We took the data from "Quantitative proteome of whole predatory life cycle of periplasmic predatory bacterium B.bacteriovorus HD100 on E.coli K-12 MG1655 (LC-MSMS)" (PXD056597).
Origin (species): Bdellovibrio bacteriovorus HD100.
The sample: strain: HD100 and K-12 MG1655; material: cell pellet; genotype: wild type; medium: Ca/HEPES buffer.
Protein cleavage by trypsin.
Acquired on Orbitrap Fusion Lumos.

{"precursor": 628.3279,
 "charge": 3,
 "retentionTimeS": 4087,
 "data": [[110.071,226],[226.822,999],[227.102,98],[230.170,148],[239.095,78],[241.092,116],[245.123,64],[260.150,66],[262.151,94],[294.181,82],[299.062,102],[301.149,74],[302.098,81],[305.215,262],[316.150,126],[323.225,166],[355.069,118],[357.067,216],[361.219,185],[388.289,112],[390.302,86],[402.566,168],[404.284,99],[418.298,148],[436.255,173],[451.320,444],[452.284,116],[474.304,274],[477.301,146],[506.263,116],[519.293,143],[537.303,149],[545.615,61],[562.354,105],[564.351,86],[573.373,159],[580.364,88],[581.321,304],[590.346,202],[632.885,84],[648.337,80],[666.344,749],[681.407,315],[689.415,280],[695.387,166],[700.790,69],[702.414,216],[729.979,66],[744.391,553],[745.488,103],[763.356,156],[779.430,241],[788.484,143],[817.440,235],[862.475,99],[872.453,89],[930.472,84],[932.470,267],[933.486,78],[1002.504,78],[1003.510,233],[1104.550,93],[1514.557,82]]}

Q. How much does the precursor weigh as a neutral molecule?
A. Taking the proton mass 1.00728 off the m/z and then multiplying by 3 gives 1881.962 Da.

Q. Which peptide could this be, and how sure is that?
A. [+304.2071]-MTELTADDEVIVSR (confidence 99%)

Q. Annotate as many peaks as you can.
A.
245.123,y2-NH3
262.151,y2
302.098,int. ADD
305.215,tag ion
361.219,y3
436.255,b1
474.304,y4
519.293,b2-H2O
537.303,b2
573.373,y5
648.337,b3-H2O
666.344,b3
702.414,y6
779.430,b4
817.440,y7
862.475,b5-H2O
932.470,y8
1003.510,y9
1104.550,y10

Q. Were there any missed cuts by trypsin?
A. No site was missed.

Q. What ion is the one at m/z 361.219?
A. At m/z 361.219: y3, corresponding to the last 3 residues (VSR), charge 1+.